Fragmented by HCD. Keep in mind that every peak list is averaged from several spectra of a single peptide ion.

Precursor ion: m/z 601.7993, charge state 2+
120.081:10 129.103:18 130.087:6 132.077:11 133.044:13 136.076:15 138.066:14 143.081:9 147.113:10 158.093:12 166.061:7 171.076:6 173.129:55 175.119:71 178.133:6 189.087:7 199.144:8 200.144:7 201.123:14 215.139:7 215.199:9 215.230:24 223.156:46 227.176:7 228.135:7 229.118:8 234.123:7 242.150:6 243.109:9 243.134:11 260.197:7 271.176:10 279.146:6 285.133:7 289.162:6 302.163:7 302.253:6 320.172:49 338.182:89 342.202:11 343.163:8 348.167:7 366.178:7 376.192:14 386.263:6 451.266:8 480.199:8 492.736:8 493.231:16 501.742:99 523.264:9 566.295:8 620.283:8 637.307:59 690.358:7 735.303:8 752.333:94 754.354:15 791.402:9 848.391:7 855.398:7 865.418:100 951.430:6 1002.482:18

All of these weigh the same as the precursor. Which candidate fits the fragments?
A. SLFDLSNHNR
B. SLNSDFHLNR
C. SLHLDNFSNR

Selected: C, SLHLDNFSNR. Count the b and y ions that match: 6 for A, 5 for B and 13 for C.

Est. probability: 99%
Assigned peaks: 120.081 immonium F, 158.093 y1-NH3, 173.129 a2, 175.119 y1, 201.123 b2, 229.118 int LD, 289.162 y2, 320.172 b3-H2O, 338.182 b3, 343.163 int LDN, 366.178 int HLD, 376.192 y3, 451.266 b4, 492.736 y8-H2O++, 493.231 y8-NH3++, 501.742 y8++, 523.264 y4, 566.295 b5, 620.283 y5-NH3, 637.307 y5, 735.303 y6-NH3, 752.333 y6, 848.391 y7-NH3, 865.418 y7, 1002.482 y8